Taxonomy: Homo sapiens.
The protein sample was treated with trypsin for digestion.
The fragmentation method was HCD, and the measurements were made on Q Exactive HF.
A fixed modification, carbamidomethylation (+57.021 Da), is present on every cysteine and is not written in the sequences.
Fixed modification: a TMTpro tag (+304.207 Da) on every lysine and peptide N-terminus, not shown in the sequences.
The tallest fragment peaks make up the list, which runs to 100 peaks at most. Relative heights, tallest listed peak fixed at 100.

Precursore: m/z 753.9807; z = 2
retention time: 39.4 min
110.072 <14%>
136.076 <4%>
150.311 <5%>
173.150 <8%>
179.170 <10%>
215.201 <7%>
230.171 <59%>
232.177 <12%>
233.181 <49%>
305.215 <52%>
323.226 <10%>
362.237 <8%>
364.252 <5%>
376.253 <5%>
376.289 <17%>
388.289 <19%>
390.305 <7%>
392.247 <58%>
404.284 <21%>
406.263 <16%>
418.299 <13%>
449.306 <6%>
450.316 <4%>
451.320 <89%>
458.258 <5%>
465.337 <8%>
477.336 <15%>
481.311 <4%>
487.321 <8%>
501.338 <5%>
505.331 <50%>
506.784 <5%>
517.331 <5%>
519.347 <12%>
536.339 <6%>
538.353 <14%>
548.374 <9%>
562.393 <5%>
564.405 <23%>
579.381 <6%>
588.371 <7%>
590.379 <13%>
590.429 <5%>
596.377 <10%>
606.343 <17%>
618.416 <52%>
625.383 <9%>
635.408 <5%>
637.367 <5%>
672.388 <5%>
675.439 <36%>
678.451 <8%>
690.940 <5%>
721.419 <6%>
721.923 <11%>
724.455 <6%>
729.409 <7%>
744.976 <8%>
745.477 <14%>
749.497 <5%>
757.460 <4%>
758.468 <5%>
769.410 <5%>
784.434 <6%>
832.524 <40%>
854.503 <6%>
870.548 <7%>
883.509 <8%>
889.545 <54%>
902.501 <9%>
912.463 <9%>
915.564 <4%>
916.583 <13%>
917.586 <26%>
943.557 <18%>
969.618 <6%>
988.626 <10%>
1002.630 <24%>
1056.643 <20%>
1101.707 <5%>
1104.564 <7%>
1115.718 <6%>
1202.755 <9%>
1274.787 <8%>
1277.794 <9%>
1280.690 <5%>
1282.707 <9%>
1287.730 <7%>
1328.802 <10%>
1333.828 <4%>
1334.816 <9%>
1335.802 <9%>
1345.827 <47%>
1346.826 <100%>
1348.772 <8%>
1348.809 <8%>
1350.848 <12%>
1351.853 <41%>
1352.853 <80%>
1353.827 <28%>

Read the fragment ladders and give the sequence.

The precursor has m/z 753.9807 and charge 2+, which gives a neutral mass of 1505.947 Da.

In the y series, reading runs from the C-terminus and begins at water plus a proton (19.018):
y1 451.320: +432.302 = K(+304.21)
y2 564.405: +113.085 = L/I
y3 678.451: +114.046 = N
y5 832.524: +154.073 = tentatively G + P, order unknown
y6 889.545: +57.021 = G
y7 1002.630: +113.085 = L/I
y8 1115.718: +113.088 = L/I
The gap from the last y ion to the whole peptide (MH+) is 391.24, which corresponds to S with the terminal +304.21

With a proton (1.007) as the starting point, the b ladder from the N-terminus reads:
b1 392.247: +391.240 = S with the terminal +304.21
b2 505.331: +113.084 = L/I
b3 618.416: +113.085 = L/I
b4 675.439: +57.023 = G
b 943.557: +268.118 = tentatively H + M, order unknown
b 1056.643: +113.086 = L/I
The whole peptide (MH+ - H2O) lies 432.30 above the last b ion, matching K(+304.21)

Combined: SLLG(154.073 Da)NLK. These steps give only the mass of each gap. Any L could be I.

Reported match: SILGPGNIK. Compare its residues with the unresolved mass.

- PG: calculated 154.074, observed 154.073
Peptide mass: 1505.943 Da (calculated).

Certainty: 0.99
Peak identities: 451.320 [y_1], 564.405 [y_2], 678.451 [y_3], 832.524 [y_5], 889.545 [y_6], 1002.630 [y_7], 1115.718 [y_8], 392.247 [b_1], 505.331 [b_2], 618.416 [b_3], 675.439 [b_4], 943.557 [b_7], 1056.643 [b_8], 487.321 [b_2-H2O], 364.252 [a_1], 477.336 [a_2], 915.564 [a_7], 744.976 [p-H2O++], 305.215 [tag ion], 745.477 [p-H2O++ isotope]